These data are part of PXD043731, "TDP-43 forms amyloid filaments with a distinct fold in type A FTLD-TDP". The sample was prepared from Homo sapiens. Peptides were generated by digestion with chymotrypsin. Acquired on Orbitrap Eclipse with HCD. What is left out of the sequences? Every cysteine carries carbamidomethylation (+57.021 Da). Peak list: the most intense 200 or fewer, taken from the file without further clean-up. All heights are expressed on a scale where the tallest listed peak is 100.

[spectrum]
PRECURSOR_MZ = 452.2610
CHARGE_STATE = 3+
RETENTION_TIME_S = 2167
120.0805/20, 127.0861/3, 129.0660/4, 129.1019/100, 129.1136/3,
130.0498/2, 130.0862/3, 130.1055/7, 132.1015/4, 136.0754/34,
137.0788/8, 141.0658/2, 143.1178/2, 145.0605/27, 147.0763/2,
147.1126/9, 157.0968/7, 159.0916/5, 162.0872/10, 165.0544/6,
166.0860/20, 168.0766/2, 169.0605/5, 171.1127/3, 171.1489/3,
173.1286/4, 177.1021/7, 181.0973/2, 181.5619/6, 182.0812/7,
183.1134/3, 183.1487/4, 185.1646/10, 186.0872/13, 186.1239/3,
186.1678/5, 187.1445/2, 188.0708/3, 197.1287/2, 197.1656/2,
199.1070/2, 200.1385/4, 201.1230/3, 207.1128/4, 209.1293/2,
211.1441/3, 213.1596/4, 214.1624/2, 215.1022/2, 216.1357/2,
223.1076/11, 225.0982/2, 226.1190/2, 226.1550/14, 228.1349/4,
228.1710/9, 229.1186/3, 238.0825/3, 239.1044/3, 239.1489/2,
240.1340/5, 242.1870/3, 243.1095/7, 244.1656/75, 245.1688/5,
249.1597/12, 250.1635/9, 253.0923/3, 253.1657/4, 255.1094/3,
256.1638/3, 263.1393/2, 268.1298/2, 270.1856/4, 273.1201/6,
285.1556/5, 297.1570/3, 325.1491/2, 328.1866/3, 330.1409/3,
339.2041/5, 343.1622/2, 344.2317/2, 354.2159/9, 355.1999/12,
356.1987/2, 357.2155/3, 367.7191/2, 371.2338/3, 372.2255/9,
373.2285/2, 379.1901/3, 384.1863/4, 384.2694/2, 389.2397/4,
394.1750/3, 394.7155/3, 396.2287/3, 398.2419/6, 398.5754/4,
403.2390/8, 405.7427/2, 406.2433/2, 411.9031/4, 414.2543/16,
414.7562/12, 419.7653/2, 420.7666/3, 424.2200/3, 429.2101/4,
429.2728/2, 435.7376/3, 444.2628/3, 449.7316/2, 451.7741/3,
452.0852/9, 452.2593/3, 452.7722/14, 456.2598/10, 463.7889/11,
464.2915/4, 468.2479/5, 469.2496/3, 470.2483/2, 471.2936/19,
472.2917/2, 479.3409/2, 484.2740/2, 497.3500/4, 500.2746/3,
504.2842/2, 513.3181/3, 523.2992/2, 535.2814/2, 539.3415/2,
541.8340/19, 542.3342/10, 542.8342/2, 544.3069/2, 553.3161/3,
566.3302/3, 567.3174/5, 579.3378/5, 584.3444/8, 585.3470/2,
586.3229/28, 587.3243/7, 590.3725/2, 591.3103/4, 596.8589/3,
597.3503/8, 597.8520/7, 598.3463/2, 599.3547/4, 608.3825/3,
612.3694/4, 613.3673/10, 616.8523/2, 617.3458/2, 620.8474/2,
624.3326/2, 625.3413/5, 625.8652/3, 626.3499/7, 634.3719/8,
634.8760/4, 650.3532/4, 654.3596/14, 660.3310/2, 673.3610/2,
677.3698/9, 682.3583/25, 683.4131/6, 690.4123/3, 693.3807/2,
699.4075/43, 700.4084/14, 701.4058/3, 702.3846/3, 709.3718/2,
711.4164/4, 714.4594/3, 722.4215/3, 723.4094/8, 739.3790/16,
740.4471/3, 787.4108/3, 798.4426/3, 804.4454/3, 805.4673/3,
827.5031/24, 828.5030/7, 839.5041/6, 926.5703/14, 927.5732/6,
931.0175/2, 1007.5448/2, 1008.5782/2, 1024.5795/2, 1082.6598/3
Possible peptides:
* SGQGVVKLDVQPK, probability 0.99
Calculated monoisotopic mass: 1353.7616 Da | Precursor mass error: -0.3 ppm | Cleavages seen: 12 of 12 | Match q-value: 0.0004 | From protein: WD repeat-containing protein 1 (WDR1, O75083) | Location: 399-411 | Neutral mass: 1353.761 Da | Cleavage: one end was not made by the enzyme | Residues whose order the peaks leave open: none
Peak labels: 129.10 y1-H2O | 244.17 y2 | 699.41 y6 | 586.32 y5 | 145.06 b2 | 827.50 y7 | 541.83 y10(2+) | 471.29 y4 | 414.25 y7(2+) | 700.41 y6 13C | 926.57 y8 | 226.16 y2-H2O | 355.20 y3-NH3 | 414.76 y7(2+) 13C | 463.79 y8(2+) | 542.33 y10(2+) 13C | 354.22 y3-H2O | 147.11 y1 | 372.23 y3 | 597.35 y11-NH3(2+) | 634.37 y12(2+) | 828.50 y7 13C | 587.32 y5 13C | 597.85 y11-NH3(2+) 13C | 243.11 internal GQG | 927.57 y8 13C | 273.12 b3 | 245.17 y2 13C | 285.16 internal QGV | 464.29 y8(2+) 13C | 634.88 y12(2+) 13C | 429.21 b5 | 256.16 internal GVV | 625.87 y12-NH3(2+) | 357.22 internal KLD | 596.86 y11-H2O(2+) | 452.26 parent(3+) | 1082.66 y10 | 330.14 b4 | 328.19 internal LDV | 513.32 y9(2+) | 701.41 y6 13C2 | 255.11 b3-H2O | 130.09 y1-NH3 | 373.23 y3 13C | 405.74 y7-NH3(2+) | 343.16 internal DVQ | 542.83 y10(2+) 13C2